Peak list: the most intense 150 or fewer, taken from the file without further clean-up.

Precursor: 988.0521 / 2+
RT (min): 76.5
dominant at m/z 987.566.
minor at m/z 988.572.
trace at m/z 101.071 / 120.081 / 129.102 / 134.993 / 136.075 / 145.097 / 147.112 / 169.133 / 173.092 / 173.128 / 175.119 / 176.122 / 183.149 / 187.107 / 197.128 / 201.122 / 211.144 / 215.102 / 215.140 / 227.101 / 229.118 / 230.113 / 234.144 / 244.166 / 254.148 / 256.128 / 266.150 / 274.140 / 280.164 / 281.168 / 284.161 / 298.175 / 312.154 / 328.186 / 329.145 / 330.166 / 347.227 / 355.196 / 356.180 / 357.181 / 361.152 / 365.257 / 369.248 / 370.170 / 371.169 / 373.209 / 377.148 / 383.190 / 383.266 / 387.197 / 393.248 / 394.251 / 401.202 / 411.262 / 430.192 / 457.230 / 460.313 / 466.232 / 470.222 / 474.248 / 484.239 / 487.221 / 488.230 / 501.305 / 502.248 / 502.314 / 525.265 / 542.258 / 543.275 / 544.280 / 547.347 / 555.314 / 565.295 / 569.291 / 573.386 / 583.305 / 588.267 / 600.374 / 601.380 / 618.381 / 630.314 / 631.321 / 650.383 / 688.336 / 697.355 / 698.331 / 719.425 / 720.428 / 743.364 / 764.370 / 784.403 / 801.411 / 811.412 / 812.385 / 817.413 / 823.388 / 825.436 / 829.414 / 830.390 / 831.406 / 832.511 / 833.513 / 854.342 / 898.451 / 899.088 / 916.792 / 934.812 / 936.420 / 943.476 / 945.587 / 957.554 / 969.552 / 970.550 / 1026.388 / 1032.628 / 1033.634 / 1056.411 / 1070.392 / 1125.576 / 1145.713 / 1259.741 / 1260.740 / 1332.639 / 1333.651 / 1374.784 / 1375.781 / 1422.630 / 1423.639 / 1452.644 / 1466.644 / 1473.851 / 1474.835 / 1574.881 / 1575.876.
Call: DITATVDNISLITASILSK
Probability correct: 0.99
Elemental formula: C86H151N21O31
Theoretical neutral mass: 1974.0885 Da
Precursor mass error: +0.6 ppm
Explained intensity: 21%
Cleavages seen: 17 of 18
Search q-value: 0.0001
From protein: Thymidine phosphorylase (deoA, Q9KPL8)
Position in protein: 178-196
Protein's organism: Vibrio cholerae
Measured neutral mass: 1974.090 Da
Fragment ions:
129.10 → y1-18
145.10 → internal-TA-28
147.11 → y1
173.09 → internal-TA
187.11 → internal-VD-28
197.13 → internal-IT-18
201.12 → a2
215.10 → internal-VD
215.14 → internal-IT
229.12 → b2
234.14 → y2
256.13 → internal-TAT-18
274.14 → internal-TAT
312.15 → b3-18
329.15 → internal-VDN
330.17 → b3
347.23 → y3
373.21 → a4
383.19 → b4-18
401.20 → b4
430.19 → internal-TVDN
460.31 → y4
484.24 → b5-18
502.25 → b5
547.35 → y5
583.31 → b6-18
600.37 → y6-18
618.38 → y6
698.33 → b7-18
719.43 → y7
720.43 → y7 13C
812.39 → b8-18
830.39 → b8
832.51 → y8
833.51 → y8 13C
943.48 → b9
945.59 → y9
1032.63 → y10
1033.63 → y10 13C
1125.58 → b11-18
1145.71 → y11
1259.74 → y12
1260.74 → y12 13C
1374.78 → y13
1375.78 → y13 13C
1473.85 → y14
1574.88 → y15
1575.88 → y15 13C

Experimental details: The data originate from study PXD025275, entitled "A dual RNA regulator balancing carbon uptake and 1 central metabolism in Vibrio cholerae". The specimen is from Vibrio cholerae O1 biovar El Tor str. N16961. Conditions of this sample: material: cell lysate immunoprecipitate; genotype: wild type with empty vector control; treatment: anti-FLAG pull-down; medium: LB; time: mid-log phase. Proteins were subjected to digestion with trypsin. Run on Q Exactive Plus, fragmented with HCD.